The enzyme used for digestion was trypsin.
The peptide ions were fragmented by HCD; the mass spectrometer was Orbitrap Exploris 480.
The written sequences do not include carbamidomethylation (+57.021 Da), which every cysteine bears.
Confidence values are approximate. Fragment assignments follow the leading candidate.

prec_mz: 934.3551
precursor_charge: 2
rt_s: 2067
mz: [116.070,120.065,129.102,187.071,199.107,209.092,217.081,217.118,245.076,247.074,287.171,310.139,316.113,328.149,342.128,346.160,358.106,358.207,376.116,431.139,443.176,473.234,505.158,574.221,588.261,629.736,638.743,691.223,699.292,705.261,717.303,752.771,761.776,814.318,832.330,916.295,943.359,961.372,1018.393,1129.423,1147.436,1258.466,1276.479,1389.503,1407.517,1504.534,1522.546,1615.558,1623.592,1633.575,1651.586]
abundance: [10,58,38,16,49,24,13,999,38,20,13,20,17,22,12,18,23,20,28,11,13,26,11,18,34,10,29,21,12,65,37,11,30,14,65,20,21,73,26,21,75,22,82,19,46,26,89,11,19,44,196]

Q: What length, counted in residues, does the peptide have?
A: The peptide is 17 residues long.

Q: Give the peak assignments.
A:
| m/z | ion |
|---|---|
| 120.065 | y_1 +T |
| 217.118 | y_2 +P |
| 346.160 | y_3 +E |
| 287.171 | b_3 +TGK |
| 358.207 | b_4 +A |
| 473.234 | b_5 +D |
| 588.261 | b_6 +D |
| 717.303 | b_7 +E |
| 832.330 | b_8 +D |
| 961.372 | b_9 +E |
| 1018.393 | b_10 +G |
| 1147.436 | b_11 +E |
| 574.221 | b_11^2 |
| 1276.479 | b_12 +E |
| 638.743 | b_12^2 |
| 1407.517 | b_13 +M |
| 1522.546 | b_14 +D |
| 761.776 | b_14^2 |
| 1651.586 | b_15 +E |
| 199.107 | y_2-H2O |
| 328.149 | y_3-H2O |
| 443.176 | y_4-H2O |
| 699.292 | b_7-H2O |
| 814.318 | b_8-H2O |
| 943.359 | b_9-H2O |
| 1129.423 | b_11-H2O |
| 1258.466 | b_12-H2O |
| 629.736 | b_12-H2O^2 |
| 1389.503 | b_13-H2O |
| 1504.534 | b_14-H2O |
| 752.771 | b_14-H2O^2 |
| 1633.575 | b_15-H2O |
| 1623.592 | a_15 |
| 187.071 | internal AD |
| 217.081 | internal DE-CO |
| 245.076 | internal DE |
| 247.074 | internal MD |
| 316.113 | internal EGE |
| 342.128 | internal DEP |
| 358.106 | internal EMD-H2O |
| 376.116 | internal EMD |
| 431.139 | internal ADDE |
| 505.158 | internal EEMD |

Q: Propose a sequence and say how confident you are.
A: TGKADDEDEGEEMDEPT (prob. 99%)

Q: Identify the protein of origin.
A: BnaA03g18930D protein (BnaA03g18930D, A0A078F7I8, Brassica napus), residues 67 to 83 (shared; other genes: 2).

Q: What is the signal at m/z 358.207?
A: That's b_4 at m/z 358.207, in other words the first 4 residues (TGKA), charge 1+.